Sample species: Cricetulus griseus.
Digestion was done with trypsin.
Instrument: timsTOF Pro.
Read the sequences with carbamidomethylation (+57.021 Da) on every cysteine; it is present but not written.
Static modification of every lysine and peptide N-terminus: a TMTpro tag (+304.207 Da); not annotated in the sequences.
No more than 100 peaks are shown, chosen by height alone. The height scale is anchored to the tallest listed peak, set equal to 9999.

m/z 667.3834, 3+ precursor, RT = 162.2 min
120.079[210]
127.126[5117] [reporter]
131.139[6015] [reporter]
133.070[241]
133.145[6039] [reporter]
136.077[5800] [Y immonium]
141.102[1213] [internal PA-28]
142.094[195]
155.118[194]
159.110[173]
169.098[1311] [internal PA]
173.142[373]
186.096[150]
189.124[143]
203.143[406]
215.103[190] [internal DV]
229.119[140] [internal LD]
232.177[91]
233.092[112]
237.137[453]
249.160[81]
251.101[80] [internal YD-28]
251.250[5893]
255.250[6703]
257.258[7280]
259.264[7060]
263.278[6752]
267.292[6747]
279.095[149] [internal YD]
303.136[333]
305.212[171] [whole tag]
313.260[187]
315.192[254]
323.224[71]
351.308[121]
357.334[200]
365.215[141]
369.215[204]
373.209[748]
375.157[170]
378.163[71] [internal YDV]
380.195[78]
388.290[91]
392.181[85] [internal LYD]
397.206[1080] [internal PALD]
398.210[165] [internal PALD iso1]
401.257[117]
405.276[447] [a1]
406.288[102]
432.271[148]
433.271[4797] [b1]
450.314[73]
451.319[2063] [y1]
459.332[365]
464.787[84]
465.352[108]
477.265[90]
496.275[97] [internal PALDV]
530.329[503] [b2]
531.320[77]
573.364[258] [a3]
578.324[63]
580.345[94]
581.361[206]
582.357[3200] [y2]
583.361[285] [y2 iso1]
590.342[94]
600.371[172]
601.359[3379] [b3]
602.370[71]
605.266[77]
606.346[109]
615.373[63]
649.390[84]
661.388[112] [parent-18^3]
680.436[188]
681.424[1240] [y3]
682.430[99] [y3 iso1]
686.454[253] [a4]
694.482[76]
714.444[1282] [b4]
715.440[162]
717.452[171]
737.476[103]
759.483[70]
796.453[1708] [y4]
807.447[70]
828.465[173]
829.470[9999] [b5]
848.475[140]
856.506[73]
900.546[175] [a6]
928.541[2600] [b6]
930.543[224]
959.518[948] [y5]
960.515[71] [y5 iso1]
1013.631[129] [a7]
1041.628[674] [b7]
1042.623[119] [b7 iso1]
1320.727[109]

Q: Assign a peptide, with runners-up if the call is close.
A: QPALDVLYDVMK [firm, 99%]

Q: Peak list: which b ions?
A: b1, b2, b3, b4, b5, b6 and b7.